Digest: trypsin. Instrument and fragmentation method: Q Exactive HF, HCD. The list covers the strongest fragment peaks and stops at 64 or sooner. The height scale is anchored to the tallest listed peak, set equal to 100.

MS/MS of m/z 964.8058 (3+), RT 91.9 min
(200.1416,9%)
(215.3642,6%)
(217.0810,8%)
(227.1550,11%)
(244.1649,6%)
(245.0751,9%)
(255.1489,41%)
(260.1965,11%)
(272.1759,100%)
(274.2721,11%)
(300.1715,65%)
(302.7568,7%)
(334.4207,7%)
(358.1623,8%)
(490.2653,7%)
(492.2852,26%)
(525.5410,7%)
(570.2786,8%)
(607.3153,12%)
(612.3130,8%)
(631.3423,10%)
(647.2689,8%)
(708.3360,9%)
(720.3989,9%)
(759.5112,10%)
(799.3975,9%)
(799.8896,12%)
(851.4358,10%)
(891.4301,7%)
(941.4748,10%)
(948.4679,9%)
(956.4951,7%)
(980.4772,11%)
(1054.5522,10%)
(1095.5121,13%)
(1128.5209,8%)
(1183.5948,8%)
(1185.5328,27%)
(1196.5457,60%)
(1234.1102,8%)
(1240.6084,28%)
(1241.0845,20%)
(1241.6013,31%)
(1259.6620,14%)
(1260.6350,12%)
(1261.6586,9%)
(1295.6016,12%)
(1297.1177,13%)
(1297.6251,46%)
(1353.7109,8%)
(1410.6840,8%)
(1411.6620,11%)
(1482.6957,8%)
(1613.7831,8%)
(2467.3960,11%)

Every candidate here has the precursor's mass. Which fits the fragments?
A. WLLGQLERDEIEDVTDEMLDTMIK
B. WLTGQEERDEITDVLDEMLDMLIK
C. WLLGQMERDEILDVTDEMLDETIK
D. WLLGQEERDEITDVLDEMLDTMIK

Answer: A
b and y ions matched to peaks: 15 for A, 3 for B, 3 for C and 9 for D.

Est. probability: 99%
Assignments: 217.0810 [internal-TD], 245.0751 [internal-DE], 260.1965 [y2+], 272.1759 [a2+], 300.1715 [b2+], 358.1623 [internal-DEI], 490.2653 [b8-NH3++], 492.2852 [y4+], 607.3153 [y5+], 612.3130 [b10-NH3++], 720.3989 [y6+], 799.3975 [b13++], 851.4358 [y7+], 891.4301 [y15++], 948.4679 [b16-NH3++], 980.4772 [y8+], 1095.5121 [y9+], 1196.5457 [y10+], 1240.6084 [b10+], 1241.6013 [b10+ 13C], 1295.6016 [y11+], 1297.1177 [y22++], 1353.7109 [b11+]